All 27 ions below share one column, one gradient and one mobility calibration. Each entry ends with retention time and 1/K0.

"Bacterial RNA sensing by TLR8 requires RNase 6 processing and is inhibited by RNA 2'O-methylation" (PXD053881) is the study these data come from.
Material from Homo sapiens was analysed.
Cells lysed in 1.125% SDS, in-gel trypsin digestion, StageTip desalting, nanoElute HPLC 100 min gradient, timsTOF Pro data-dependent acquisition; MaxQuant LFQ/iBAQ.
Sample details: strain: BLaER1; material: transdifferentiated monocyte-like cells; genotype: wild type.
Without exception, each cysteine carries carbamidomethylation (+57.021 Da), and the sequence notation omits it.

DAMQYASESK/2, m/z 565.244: 15.8 min, 1/K0 0.857
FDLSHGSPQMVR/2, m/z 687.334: 37.3 min, 1/K0 0.973
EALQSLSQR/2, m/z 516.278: 18.8 min, 1/K0 0.859
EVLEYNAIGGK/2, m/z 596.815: 39.2 min, 1/K0 0.902
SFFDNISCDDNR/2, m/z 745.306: 54.4 min, 1/K0 0.982
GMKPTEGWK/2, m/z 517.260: 11.6 min, 1/K0 0.841
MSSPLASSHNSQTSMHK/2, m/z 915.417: 10.7 min, 1/K0 1.096
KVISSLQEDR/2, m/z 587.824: 10.4 min, 1/K0 0.896
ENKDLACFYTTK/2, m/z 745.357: 32.9 min, 1/K0 0.985
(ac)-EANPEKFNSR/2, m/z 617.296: 7.8 min, 1/K0 0.937
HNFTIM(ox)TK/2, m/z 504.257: 10.8 min, 1/K0 0.829
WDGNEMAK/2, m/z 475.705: 13.9 min, 1/K0 0.791
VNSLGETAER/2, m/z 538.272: 10.3 min, 1/K0 0.856
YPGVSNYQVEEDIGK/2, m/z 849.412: 51.3 min, 1/K0 1.055
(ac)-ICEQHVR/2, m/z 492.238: 9.8 min, 1/K0 0.789
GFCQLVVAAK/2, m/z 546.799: 46.9 min, 1/K0 0.877
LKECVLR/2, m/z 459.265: 10.4 min, 1/K0 0.818
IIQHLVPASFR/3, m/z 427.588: 44.3 min, 1/K0 0.794
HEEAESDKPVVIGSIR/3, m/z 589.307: 24.3 min, 1/K0 0.859
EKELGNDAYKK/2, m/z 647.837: 4.4 min, 1/K0 0.911
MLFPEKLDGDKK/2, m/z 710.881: 32.0 min, 1/K0 0.995
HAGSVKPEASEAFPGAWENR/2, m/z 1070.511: 37.6 min, 1/K0 1.204
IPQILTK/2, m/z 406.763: 33.9 min, 1/K0 0.750
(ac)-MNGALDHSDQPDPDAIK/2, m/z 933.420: 49.7 min, 1/K0 1.138
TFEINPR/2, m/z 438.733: 26.3 min, 1/K0 0.797
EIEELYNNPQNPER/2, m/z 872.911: 38.0 min, 1/K0 1.062
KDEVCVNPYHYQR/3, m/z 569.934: 20.7 min, 1/K0 0.841